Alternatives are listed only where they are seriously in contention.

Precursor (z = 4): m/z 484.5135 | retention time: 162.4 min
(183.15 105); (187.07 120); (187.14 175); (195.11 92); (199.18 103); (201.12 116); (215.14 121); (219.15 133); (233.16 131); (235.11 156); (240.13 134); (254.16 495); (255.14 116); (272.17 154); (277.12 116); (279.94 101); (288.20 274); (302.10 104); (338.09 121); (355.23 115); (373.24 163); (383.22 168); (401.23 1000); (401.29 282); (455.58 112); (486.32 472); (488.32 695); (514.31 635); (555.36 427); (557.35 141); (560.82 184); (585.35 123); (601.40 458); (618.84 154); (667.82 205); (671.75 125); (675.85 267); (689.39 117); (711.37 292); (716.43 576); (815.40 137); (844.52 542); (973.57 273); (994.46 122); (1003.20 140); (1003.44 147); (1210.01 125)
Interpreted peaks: 288.20 (y2), 401.29 (y3), 488.32 (y4), 601.40 (y5), 716.43 (y6), 844.52 (y7), 973.57 (y8), 560.82 (y9^2), 675.85 (y11^2), 711.37 (y12^2), 254.16 (b2), 401.23 (b3), 514.31 (b4), 585.35 (b5), 815.40 (b7), 667.82 (b11^2), 383.22 (b3-18), 373.24 (a3), 486.32 (a4), 557.35 (a5), 187.07 (internal AD), 201.12 (internal IS), 277.12 (internal FE), 302.10 (internal ADD)
Likeliest peptide: RPFIADDFEKDISLIR
P(correct): 99%
Monoisotopic mass: 1934.0262 Da | Matched intensity: 71% | Bond coverage: 12 of 15 | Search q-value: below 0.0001 | Protein match: POTRA domain-containing protein (CT1669, Q8KBW3) | Position in protein: 84-99 | Species: Chlorobaculum tepidum | Measured neutral mass: 1934.025 Da

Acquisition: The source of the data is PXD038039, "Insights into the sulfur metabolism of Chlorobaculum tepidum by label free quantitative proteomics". Derived from Chlorobaculum tepidum TLS. Conditions of this sample: material: whole cell lysate; time: 40 hours post incubation. enzyme=trypsin. Fragmentation mode: HCD.